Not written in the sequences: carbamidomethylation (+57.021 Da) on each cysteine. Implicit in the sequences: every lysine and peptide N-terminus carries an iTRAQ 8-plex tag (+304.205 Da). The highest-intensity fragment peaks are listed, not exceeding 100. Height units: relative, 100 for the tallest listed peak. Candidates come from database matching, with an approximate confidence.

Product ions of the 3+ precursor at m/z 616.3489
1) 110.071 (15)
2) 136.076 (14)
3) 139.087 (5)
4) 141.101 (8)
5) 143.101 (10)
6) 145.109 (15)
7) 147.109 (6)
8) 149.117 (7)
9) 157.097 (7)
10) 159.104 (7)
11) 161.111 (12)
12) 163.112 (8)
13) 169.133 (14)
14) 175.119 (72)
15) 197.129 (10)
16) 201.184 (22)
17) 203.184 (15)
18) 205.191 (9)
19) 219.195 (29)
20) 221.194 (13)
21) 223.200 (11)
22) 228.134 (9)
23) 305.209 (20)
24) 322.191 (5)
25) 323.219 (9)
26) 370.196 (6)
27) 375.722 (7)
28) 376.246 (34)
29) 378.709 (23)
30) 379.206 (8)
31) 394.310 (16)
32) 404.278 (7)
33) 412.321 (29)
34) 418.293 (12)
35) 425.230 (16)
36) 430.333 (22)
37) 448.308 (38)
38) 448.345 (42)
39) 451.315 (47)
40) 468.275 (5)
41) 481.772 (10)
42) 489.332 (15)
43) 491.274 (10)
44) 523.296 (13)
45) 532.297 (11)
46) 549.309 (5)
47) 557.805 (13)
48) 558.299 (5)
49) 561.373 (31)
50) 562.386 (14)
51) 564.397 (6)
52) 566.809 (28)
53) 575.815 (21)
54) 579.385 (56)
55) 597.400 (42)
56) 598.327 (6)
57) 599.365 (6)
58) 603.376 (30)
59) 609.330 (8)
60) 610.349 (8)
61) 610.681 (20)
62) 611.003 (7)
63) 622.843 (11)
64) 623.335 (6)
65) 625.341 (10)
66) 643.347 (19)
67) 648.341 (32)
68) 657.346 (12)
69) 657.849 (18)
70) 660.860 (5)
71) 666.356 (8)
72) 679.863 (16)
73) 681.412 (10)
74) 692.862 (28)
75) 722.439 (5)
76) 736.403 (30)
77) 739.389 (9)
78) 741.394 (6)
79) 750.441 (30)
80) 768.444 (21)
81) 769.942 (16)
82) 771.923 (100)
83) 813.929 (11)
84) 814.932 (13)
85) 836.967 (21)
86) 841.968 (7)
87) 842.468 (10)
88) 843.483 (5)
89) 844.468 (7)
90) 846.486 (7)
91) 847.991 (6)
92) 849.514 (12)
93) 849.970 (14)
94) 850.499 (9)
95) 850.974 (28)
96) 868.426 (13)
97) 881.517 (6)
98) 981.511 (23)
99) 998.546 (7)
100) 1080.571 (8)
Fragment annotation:
175.119,y1
378.709,y6++
998.546,y8
549.309,y9++
622.843,y10++
679.863,y11++
736.403,y12++
491.274,y12+++
376.246,b1
489.332,b2
603.376,b3
750.441,b4
849.514,b5
836.967,b12++
625.341,y5-NH3
739.389,y6-NH3
370.196,y6-NH3++
868.426,y7-NH3
981.511,y8-NH3
1080.571,y9-NH3
610.349,prec-H2O+++
610.681,prec-NH3+++
Best match: ALNFVLENPRVDR 0.99
Elemental formula: C75[13C]7H135N24[15N]O23
Calculated mass: 1846.0368 Da
Precursor error: -6.4 ppm
Matched intensity: 25%
Bonds covered: 7 of 12
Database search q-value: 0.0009
From protein: peptidylprolyl isomerase (PTTT1_LOCUS14884, A0A8J9S3Z4)
Species: Phaeodactylum tricornutum
Observed mass: 1846.025 Da
Residues the ladder does not order: L6-E7, N8-D12

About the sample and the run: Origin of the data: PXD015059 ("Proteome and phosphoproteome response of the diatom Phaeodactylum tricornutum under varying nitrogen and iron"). The biological source of the sample is Phaeodactylum tricornutum. Conditions of this sample: material: cells. The sample was digested using trypsin. The spectra were recorded on LTQ Orbitrap Velos.